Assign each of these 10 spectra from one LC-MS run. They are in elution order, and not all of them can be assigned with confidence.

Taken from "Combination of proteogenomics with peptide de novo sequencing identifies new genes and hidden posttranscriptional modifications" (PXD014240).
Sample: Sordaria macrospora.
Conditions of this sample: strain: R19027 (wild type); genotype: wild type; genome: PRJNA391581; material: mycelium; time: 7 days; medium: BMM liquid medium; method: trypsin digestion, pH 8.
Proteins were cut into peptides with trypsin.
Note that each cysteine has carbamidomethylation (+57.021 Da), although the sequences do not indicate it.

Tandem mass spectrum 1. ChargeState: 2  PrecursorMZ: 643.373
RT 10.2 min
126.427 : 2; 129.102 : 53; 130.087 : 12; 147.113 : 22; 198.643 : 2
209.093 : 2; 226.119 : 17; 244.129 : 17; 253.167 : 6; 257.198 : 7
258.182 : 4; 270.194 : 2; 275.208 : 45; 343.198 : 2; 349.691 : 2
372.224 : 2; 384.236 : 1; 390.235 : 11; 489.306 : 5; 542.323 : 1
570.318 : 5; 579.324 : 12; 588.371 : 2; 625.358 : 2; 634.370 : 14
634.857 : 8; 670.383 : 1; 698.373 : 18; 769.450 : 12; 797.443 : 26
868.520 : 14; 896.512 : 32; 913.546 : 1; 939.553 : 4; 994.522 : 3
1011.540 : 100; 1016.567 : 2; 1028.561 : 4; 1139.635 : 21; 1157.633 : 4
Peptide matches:
- LRNWQVVDKK: 99%
Elemental formula: C58H96N18O15 | Calculated mass: 1284.7303 Da | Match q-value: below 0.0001 | Order not fixed by the main ion series: L1-R2
Annotation:
- y(1)-18, 129.102
- y(1)-17, 130.087
- y(1), 147.113
- DK internal, 244.129
- b(2)-17, 253.167
- y(2)-18, 257.198
- y(2)-17, 258.182
- b(2), 270.194
- y(2), 275.208
- VDK internal, 343.198
- b(5)^2, 349.691
- y(3)-18, 372.224
- b(3), 384.236
- y(3), 390.235
- y(4), 489.306
- a(4), 542.323
- b(4), 570.318
- y(5), 588.371
- precursor-18^2, 634.370
- precursor-17^2, 634.857
- a(5), 670.383
- b(5), 698.373
- a(6), 769.450
- b(6), 797.443
- a(7), 868.520
- b(7), 896.512
- b(8)-17, 994.522
- b(8), 1011.540
- b(9), 1139.635

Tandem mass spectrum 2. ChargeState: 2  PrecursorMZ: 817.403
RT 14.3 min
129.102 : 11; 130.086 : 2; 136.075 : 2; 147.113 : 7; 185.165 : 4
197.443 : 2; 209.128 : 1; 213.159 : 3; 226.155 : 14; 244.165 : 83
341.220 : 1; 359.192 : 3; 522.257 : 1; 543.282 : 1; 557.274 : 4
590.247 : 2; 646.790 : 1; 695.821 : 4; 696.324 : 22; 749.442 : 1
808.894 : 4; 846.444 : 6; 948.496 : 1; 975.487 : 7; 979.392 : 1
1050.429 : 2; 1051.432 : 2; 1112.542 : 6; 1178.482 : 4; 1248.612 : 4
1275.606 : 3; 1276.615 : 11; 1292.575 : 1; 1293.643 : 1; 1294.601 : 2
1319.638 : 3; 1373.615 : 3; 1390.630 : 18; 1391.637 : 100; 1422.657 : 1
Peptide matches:
- VLQAYRDEHYDPK: 99%
Elemental formula: C73H108N20O23 | Calculated mass: 1632.7896 Da | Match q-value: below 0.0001 | Order not fixed by the main ion series: V1-L2, A4-D7
Annotation:
- y(1)-18, 129.102
- y(1)-17, 130.086
- imm. Y, 136.075
- y(1), 147.113
- a(2), 185.165
- b(2), 213.159
- y(2)-18, 226.155
- y(2), 244.165
- b(3), 341.220
- y(3), 359.192
- y(4), 522.257
- b(11)^2, 695.821
- precursor-17^2, 808.894
- b(7), 846.444
- b(8), 975.487
- b(9), 1112.542
- b(10), 1275.606
- b(11)-17, 1373.615
- b(11), 1390.630

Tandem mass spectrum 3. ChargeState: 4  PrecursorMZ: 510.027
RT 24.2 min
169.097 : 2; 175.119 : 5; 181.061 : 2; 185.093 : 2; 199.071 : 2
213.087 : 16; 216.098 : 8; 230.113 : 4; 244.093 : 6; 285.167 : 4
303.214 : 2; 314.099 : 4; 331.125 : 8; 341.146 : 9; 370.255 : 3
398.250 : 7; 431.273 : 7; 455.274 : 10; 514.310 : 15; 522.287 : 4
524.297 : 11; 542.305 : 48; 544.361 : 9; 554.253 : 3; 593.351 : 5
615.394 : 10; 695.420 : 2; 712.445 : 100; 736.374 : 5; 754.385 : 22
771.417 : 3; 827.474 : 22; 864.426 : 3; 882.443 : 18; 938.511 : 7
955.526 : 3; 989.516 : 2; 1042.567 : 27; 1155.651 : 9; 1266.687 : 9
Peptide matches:
- RQLGSPDQLSQDPALQKR: 99%
Elemental formula: C85H145N29O29 | Calculated mass: 2036.0763 Da | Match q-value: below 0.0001 | Order not fixed by the main ion series: R1-Q2, P6-D7
Annotation:
- PA internal, 169.097
- y(1), 175.119
- SP internal, 185.093
- PD internal, 213.087
- SQ internal, 216.098
- DQ internal, 244.093
- b(2), 285.167
- y(2), 303.214
- SQD internal, 331.125
- PDQ internal, 341.146
- a(3), 370.255
- b(3), 398.250
- y(3), 431.273
- b(4), 455.274
- a(5), 514.310
- b(5)-18, 524.297
- b(5), 542.305
- y(4), 544.361
- y(5), 615.394
- y(6)-17, 695.420
- y(6), 712.445
- b(7)-18, 736.374
- b(7), 754.385
- y(7), 827.474
- b(8)-18, 864.426
- b(8), 882.443
- y(8)-17, 938.511
- y(8), 955.526
- y(9), 1042.567
- y(10), 1155.651
- y(11)-17, 1266.687

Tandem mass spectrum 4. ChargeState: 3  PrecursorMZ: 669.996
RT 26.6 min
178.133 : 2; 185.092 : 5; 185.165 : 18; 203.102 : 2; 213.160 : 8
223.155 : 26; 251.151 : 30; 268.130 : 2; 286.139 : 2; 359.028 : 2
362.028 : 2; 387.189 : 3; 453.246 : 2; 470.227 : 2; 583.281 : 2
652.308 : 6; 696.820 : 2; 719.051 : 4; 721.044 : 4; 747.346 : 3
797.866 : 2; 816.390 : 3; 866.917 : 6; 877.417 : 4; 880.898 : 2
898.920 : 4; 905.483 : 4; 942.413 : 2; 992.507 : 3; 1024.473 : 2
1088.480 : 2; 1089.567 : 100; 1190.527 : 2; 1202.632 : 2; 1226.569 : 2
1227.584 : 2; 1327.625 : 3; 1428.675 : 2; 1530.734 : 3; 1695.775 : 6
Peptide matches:
- IVTTTTTTTFSM[+15.9949]AKDM[+15.9949]AR: 60%
Annotation:
- a(2), 185.165
- b(2), 213.160
- y(8)-64, 877.417
- y(9), 1088.480
- y(12)-64, 1327.625
- y(13)-64, 1428.675

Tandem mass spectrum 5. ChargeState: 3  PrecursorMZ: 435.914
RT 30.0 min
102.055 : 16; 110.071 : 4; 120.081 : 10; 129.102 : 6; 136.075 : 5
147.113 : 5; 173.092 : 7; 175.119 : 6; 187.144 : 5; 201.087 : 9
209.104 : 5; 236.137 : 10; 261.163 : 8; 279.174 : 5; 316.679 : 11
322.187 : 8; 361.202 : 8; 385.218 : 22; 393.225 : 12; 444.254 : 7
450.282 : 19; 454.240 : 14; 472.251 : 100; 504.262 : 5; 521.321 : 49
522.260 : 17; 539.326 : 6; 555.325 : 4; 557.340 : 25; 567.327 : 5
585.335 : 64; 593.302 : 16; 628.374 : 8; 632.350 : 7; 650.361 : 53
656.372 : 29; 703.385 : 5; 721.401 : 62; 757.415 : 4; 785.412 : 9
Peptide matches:
- RLDSIAEAFRK: 99%
Elemental formula: C57H96N18O17 | Calculated mass: 1304.7201 Da | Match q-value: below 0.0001 | Order not fixed by the main ion series: R1-D3, F9-R10
Annotation:
- imm. E, 102.055
- imm. F, 120.081
- y(1)-18, 129.102
- y(1), 147.113
- AE-28 internal, 173.092
- AE internal, 201.087
- y(4)^2, 261.163
- y(5)-18^2, 316.679
- y(6)^2, 361.202
- b(3), 385.218
- a(4), 444.254
- y(3), 450.282
- b(4)-18, 454.240
- b(4), 472.251
- y(4), 521.321
- a(5), 557.340
- b(5)-18, 567.327
- b(5), 585.335
- a(6), 628.374
- y(5)-18, 632.350
- y(5), 650.361
- b(6), 656.372
- y(6)-18, 703.385
- y(6), 721.401
- a(7), 757.415
- b(7), 785.412

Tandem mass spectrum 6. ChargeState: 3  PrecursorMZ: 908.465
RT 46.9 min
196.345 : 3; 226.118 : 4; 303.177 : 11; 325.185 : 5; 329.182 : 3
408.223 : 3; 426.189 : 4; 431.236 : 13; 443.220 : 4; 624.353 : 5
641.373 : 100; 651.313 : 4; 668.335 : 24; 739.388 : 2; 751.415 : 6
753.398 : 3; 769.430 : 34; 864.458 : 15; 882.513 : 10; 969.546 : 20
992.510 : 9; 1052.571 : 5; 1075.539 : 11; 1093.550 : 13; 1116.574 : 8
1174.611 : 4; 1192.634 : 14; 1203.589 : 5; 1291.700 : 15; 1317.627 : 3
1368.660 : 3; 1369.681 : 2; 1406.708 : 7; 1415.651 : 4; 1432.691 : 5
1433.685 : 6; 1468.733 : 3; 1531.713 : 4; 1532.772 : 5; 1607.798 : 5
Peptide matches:
- KAENPQPVQTVVDNSM[+15.9949]SIQPLQQR: 99%
Elemental formula: C114H191N35O40S | Calculated mass: 2722.3708 Da | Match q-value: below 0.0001 | Order not fixed by the main ion series: K1-E3, P5-Q6, P7-V8, D13-S15, P20-L21, Q23-R24
Annotation:
- PQ internal, 226.118
- y(2), 303.177
- QPV internal, 325.185
- b(3), 329.182
- y(3), 431.236
- b(4), 443.220
- y(5)-17, 624.353
- y(5), 641.373
- b(6)-17, 651.313
- b(6), 668.335
- y(6), 769.430
- b(8), 864.458
- y(7), 882.513
- y(8), 969.546
- b(9), 992.510
- b(10), 1093.550
- y(9), 1116.574
- b(11)-18, 1174.611
- b(11), 1192.634
- b(12), 1291.700
- y(12)-17, 1415.651
- y(12), 1432.691
- y(12) isotope, 1433.685
- b(15), 1607.798

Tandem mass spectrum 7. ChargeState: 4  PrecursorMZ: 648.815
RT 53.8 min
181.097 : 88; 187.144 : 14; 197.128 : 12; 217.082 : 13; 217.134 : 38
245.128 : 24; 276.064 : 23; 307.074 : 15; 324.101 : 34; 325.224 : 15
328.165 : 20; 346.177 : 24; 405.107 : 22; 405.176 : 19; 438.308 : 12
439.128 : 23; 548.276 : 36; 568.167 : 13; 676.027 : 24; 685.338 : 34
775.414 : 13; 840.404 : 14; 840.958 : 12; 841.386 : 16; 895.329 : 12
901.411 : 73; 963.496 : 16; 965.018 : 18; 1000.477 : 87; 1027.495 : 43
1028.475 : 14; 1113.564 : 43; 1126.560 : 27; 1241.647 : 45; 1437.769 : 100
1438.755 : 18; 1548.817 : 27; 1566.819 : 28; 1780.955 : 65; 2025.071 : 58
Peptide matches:
- YCDEPFTIEPVKIVSEHNGTTR: 99%
Elemental formula: C113H174N30O38S | Calculated mass: 2591.2326 Da | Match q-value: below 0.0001 | Order not fixed by the main ion series: Y1-C2, P5-F6, T7-I8, P10-V11, S15-E16, N18-R22
Annotation:
- PV internal, 197.128
- SE internal, 217.082
- PF-28 internal, 217.134
- PF internal, 245.128
- CD internal, 276.064
- b(2), 324.101
- PVK internal, 325.224
- PFT-18 internal, 328.165
- PFT internal, 346.177
- CDE internal, 405.107
- PVKI internal, 438.308
- b(3), 439.128
- y(5), 548.276
- b(4), 568.167
- y(6), 685.338
- b(7)-18, 895.329
- y(8), 901.411
- y(9), 1000.477
- y(10), 1113.564
- y(20)-17^2, 1126.560
- y(11), 1241.647
- y(13), 1437.769
- y(14)-18, 1548.817
- y(14), 1566.819
- y(16), 1780.955
- y(18), 2025.071

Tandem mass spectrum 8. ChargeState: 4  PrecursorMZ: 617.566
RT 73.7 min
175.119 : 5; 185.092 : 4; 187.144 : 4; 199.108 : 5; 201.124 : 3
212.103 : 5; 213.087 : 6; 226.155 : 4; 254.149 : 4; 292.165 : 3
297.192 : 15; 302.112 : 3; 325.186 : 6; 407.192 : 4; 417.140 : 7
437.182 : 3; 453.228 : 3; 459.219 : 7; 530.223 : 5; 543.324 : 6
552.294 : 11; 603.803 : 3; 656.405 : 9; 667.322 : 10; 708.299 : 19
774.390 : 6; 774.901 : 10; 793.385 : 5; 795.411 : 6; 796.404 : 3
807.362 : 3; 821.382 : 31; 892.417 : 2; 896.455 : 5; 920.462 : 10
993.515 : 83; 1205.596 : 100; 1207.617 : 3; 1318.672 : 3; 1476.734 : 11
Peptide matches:
- YKDWDIVAGTIPDPTKDVMFR: 99%
Elemental formula: C113H171N27O33S | Calculated mass: 2466.2253 Da | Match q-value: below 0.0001 | Order not fixed by the main ion series: Y1-K2, W4-D5, G9-T10, P12-D13, M19-F20
Annotation:
- y(1), 175.119
- PD-28 internal, 185.092
- PT internal, 199.108
- PD internal, 213.087
- b(2), 292.165
- DW internal, 302.112
- b(3), 407.192
- DWD internal, 417.140
- y(3), 453.228
- DWDI internal, 530.223
- y(4), 552.294
- y(5), 667.322
- b(5), 708.299
- y(14)^2, 774.390
- a(6), 793.385
- y(6), 795.411
- b(6), 821.382
- y(7), 896.455
- b(7), 920.462
- y(8), 993.515
- y(10), 1205.596
- y(11), 1318.672
- y(13), 1476.734

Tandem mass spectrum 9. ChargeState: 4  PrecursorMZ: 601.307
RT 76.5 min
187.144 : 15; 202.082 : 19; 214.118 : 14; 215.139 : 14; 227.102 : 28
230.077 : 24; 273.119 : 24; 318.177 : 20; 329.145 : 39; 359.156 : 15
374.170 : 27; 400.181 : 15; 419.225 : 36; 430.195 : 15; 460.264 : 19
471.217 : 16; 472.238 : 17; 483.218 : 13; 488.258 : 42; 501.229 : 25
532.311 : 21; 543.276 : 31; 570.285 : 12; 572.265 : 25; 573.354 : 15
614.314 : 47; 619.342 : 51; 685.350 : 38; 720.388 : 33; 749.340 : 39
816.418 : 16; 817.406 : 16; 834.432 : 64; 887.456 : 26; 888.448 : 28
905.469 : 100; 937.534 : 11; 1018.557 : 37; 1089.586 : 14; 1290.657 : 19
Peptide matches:
- ITDAAAAAVNDVSNALANTSLTGNK: 99%
Elemental formula: C99H168N30O39 | Calculated mass: 2401.2085 Da | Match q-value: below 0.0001 | Order not fixed by the main ion series: I1-T2, D3-A5, V9-V12, S13-N14, G23-K25
Annotation:
- a(2), 187.144
- SN internal, 202.082
- VN internal, 214.118
- b(2), 215.139
- ND internal, 230.077
- SNA internal, 273.119
- y(3), 318.177
- VND internal, 329.145
- TDAA internal, 359.156
- ANTS internal, 374.170
- AVND internal, 400.181
- y(4), 419.225
- b(5), 472.238
- y(5), 532.311
- b(6), 543.276
- b(7), 614.314
- y(6), 619.342
- b(8), 685.350
- y(7), 720.388
- y(8)-18, 816.418
- y(8)-17, 817.406
- y(8), 834.432
- y(9)-18, 887.456
- y(9)-17, 888.448
- y(9), 905.469
- y(10), 1018.557
- y(11), 1089.586
- y(13), 1290.657

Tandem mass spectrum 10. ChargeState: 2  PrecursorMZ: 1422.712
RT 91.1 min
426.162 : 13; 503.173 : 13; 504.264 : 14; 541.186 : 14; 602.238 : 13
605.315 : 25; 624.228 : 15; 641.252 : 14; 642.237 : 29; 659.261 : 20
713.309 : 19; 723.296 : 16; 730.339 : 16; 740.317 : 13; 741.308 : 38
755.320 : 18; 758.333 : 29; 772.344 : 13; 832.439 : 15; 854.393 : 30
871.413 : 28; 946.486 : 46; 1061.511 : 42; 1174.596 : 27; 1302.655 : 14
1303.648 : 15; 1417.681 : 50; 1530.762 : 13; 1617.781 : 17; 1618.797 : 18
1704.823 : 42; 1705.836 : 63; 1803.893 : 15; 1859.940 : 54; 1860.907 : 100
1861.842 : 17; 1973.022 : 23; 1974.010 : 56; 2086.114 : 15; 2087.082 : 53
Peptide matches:
- VTDGNDGVIIGVSSIDQLDNNLTDLEK: 99%
Elemental formula: C119H198N32O48 | Calculated mass: 2843.4036 Da | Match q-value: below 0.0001 | Order not fixed by the main ion series: V1-D6, N21-L22, D24-K27
Annotation:
- y(4), 504.264
- b(6), 602.238
- y(5), 605.315
- b(7)-18, 641.252
- b(7)-17, 642.237
- b(7), 659.261
- a(8), 730.339
- b(8)-18, 740.317
- b(8)-17, 741.308
- b(8), 758.333
- y(7), 832.439
- b(9)-17, 854.393
- b(9), 871.413
- y(8), 946.486
- y(9), 1061.511
- y(10), 1174.596
- y(11), 1302.655
- y(11) isotope, 1303.648
- y(12), 1417.681
- y(13), 1530.762
- y(14), 1617.781
- y(14) isotope, 1618.797
- y(15), 1704.823
- y(15) isotope, 1705.836
- y(16), 1803.893
- y(17), 1860.907
- y(18), 1974.010
- y(19), 2087.082